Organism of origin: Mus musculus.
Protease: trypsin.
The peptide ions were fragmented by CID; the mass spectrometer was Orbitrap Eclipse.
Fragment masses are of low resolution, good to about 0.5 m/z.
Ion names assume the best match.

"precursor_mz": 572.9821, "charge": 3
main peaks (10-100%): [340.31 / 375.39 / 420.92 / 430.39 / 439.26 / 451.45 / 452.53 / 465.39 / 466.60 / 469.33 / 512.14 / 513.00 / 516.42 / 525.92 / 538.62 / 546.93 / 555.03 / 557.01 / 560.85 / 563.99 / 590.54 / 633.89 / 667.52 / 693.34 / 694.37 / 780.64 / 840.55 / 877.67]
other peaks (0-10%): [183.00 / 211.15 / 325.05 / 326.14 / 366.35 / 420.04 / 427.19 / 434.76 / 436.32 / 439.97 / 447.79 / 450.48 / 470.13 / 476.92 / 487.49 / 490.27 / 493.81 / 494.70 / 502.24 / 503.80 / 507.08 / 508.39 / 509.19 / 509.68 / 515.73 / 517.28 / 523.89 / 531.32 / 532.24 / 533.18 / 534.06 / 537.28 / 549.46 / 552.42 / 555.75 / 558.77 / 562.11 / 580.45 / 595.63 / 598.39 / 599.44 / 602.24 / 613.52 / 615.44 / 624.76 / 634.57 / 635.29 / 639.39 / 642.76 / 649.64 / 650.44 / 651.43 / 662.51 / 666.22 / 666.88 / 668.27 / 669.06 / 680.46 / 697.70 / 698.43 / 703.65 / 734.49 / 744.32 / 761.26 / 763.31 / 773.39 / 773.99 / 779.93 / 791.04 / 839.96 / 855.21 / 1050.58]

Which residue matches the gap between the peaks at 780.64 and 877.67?
The distance between the peaks is 97.03, which fits the residue mass of proline (P), 97.05.

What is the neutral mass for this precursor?
It is 1715.924 Da, since (m/z − 1.00728) × 3 gives that value.

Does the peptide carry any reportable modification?
Yes, a TMTpro tag on the N-terminus, carbamidomethylation on C3 and a TMTpro tag on K9.

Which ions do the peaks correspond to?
{"y1 +K[TMTpro]": 451.45, "y2 +S": 538.62, "y3 +E": 667.52, "y4 +I": 780.64, "y5 +P": 877.67, "y5^2+": 439.26, "b1 +[TMTpro]-M": 436.32, "b3 +PC[Carbamidomethyl]": 693.34, "b4 +F": 840.55, "b4^2+": 420.92, "b5^2+ +P": 469.33, "b6 +I": 1050.58, "b6^2+": 525.92, "b7^2+ +E": 590.54, "b8^2+ +S": 633.89, "y5-H2O^2+": 430.39, "y1 13C": 452.53}

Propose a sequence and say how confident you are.
  [TMTpro]-MPC[Carbamidomethyl]FPIESK[TMTpro]	near certain

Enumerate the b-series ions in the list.
b1, b3, b4, b5, b6, b7 and b8.

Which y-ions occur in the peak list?
y1, y2, y3, y4 and y5.

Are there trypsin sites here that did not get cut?
The peptide contains none.

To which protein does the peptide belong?
Microtubule-associated protein 2 (Map2, P20357), residues 757 to 765.